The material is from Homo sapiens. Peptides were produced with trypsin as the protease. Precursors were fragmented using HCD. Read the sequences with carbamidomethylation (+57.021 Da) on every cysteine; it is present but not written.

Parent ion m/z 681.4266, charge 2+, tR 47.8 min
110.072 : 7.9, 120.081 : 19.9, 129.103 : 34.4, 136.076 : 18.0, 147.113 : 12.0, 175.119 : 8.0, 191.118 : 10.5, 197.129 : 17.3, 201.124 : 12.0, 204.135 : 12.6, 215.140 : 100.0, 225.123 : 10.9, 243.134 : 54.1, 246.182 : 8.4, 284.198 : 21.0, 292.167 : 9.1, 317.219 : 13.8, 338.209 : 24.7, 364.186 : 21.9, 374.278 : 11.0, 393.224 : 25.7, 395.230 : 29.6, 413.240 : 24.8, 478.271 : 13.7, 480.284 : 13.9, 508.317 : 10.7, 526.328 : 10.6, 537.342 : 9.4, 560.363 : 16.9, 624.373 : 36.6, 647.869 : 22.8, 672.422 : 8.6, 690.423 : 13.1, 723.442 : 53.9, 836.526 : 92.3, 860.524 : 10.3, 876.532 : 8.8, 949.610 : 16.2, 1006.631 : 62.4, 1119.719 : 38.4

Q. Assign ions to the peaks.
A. 147.113 [y1+ +K], 246.182 [y2+ +V], 374.278 [y3+ +K], 537.342 [y4+ +Y], 624.373 [y5+ +S], 723.442 [y6+ +V], 836.526 [y7+ +I], 949.610 [y8+ +I], 1006.631 [y9+ +G], 1119.719 [y10+ +L], 560.363 [y10++], 243.134 [b2+ +EI], 413.240 [b4+ +LG], 526.328 [b5+ +I], 129.103 [y1-H2O+], 225.123 [b2-H2O+], 338.209 [b3-H2O+], 395.230 [b4-H2O+], 508.317 [b5-H2O+], 215.140 [a2+], 672.422 [precursor-H2O++], 284.198 [internal ILG], 292.167 [internal YK], 478.271 [internal VSYK], 136.076 [Imm-Y]

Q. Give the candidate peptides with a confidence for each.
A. EILGIIVSYKVK
Reliability: 99%

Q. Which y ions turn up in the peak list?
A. y1, y2, y3, y4, y5, y6, y7, y8, y9 and y10.

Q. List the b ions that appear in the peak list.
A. b2, b4 and b5.

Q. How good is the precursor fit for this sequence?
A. m/z (calc) = 681.4238; error = +4.2 ppm.

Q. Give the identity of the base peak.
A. Identity of m/z 215.140: a2+ - the first 2 residues (EI), charge 1+, minus CO.